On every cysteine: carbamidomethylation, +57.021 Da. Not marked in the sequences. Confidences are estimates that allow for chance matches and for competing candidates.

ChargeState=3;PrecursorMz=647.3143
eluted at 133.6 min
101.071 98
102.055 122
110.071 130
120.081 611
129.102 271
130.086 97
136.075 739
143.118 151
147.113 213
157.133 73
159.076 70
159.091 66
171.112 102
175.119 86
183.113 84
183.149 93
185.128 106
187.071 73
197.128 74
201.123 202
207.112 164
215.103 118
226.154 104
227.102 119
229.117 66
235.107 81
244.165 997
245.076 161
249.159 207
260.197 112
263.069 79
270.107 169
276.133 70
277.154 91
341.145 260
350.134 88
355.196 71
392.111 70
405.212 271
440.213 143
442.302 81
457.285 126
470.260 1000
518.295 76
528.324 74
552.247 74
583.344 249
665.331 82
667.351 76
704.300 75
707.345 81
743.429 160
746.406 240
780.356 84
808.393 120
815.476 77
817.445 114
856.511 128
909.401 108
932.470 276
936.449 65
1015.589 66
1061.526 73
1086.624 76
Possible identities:
- IYQLM[+15.9949]DEVDAYIPEPK, 99%
Mods: oxidation on M5
Chemical formula: C88H134N18O29S
Calculated mass: 1938.9285 Da
Mass error: -3.8 ppm
Bond coverage: 13 of 15
Stretches of unproven order: I1-Y2, P13-E14
Explained peaks: 147.11: y1+ +K, 244.17: y2+ +P, 470.26: y4+ +PE, 583.34: y5+ +I, 746.41: y6+ +Y, 817.45: y7+ +A, 932.47: y8+ +D, 277.15: b2+ +IY, 405.21: b3+ +Q, 518.30: b4+ +L, 665.33: b5+ +M[+15.9949], 780.36: b6+ +D, 909.40: b7+ +E, 129.10: y1-H2O+, 130.09: y1-NH3+, 226.15: y2-H2O+, 355.20: y3-H2O+, 249.16: a2+, 159.08: internal DA-CO, 187.07: internal DA, 201.12: internal EV-CO, 207.11: internal AY-CO, 215.10: internal VD, 227.10: internal PE, 229.12: internal EV, 235.11: internal AY, 245.08: internal DE, 263.07: internal M[+15.9949]D, 350.13: internal DAY, 392.11: internal M[+15.9949]DE, 552.25: internal YQLM[+15.9949], 101.07: immonium Q, 102.06: immonium E, 136.08: immonium Y

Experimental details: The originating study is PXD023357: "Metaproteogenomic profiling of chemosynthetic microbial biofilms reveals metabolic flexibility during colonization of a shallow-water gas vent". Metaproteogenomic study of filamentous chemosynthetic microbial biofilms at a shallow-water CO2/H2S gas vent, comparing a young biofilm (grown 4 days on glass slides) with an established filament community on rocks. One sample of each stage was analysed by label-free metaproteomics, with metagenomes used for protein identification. Experimental condition: organism: microbial mat metagenome (Epsilon- and Gammaproteobacteria); material: filamentous microbial biofilm; setting: shallow-water marine gas vent, about 3 m depth; extract: total protein, Laemmli buffer and urea, in-gel trypsin digest; method: label-free nanoLC-MS/MS, C18, Q Exactive HF, data-dependent acquisition. The digesting enzyme was trypsin.